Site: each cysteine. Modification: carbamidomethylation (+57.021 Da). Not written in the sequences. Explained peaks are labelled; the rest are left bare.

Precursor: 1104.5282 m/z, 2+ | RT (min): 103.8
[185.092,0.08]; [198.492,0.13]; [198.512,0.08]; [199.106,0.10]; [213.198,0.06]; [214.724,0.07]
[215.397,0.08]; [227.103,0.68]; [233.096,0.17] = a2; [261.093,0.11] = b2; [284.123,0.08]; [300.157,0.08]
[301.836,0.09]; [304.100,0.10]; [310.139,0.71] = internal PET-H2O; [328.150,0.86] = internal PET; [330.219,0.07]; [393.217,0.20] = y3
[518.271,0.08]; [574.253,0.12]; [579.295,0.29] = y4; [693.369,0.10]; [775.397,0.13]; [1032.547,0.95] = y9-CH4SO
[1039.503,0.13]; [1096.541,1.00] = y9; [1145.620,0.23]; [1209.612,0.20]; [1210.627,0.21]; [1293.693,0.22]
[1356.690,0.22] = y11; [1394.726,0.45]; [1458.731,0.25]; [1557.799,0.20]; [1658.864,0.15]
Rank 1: EMPETYTFLGSLM[Oxidation]LWM[Oxidation]VK
Estimated confidence: 90%
Molecular formula: C101H154N20O29S3
Calculated mass: 2207.0353 Da
Mass error: +3.0 ppm
Matched intensity: 52%
Bonds covered: 5 of 17
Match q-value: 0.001
Neutral mass: 2207.042 Da
Residues whose order the peaks leave open: E1-M2, P3-T7, F8-L9, G10-L14, M16-K18

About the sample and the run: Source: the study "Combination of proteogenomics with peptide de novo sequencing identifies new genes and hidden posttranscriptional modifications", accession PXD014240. In terms of species, the sample is from Sordaria macrospora. Proteins were digested with trypsin.